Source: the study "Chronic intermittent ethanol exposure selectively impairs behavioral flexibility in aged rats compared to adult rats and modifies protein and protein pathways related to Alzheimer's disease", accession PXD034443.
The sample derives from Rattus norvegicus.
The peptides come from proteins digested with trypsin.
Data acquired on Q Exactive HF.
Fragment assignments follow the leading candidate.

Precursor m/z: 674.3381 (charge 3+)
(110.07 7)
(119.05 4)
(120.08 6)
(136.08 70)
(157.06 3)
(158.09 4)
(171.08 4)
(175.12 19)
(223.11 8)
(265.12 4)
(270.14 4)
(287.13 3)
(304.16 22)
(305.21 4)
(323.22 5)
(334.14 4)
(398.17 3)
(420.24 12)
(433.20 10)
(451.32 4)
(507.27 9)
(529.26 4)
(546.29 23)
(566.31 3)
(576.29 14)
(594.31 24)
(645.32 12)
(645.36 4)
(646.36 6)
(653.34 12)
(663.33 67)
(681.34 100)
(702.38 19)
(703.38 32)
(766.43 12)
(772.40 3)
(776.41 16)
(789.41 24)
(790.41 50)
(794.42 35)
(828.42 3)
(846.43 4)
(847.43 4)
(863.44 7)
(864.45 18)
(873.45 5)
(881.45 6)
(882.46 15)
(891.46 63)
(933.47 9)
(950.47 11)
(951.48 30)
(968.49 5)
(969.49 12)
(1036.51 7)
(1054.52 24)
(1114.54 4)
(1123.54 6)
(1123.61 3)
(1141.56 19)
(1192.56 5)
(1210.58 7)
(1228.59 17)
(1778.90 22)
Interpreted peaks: y1 (175.12), y2 (304.16), y3 (433.20), y4 (546.29), y5 (645.36), y6 (702.38), y7 (789.41), b1 (420.24), b2 (507.27), b3 (594.31), b4 (681.34), b5 (794.42), b6 (881.45), b7 (968.49), y1-NH3 (158.09), y2-NH3 (287.13), y4-NH3 (529.26), b3-H2O (576.29), b4-H2O (663.33), b5-H2O (776.41), b6-H2O (863.44), b7-H2O (950.47), a3 (566.31), a4 (653.34), a5 (766.43), internal YT (265.12), imm. Y (136.08), intact tag (305.21)
Sequence: (tmtpro)-DSSSLSSYTSGVLEER
Posterior probability: 0.99
Chemical formula: C78[13C]7H138N20[15N]2O34
Precursor error: +0.2 ppm
Backbone bonds with an ion: 14 of 15
From protein: CDC42 effector protein (Rho GTPase binding) 4 (Predicted), isoform CRA_a (Cdc42ep4, A0A8I5Y758)
Location: 300-315
Taxon: Rattus norvegicus
Observed mass: 2019.992 Da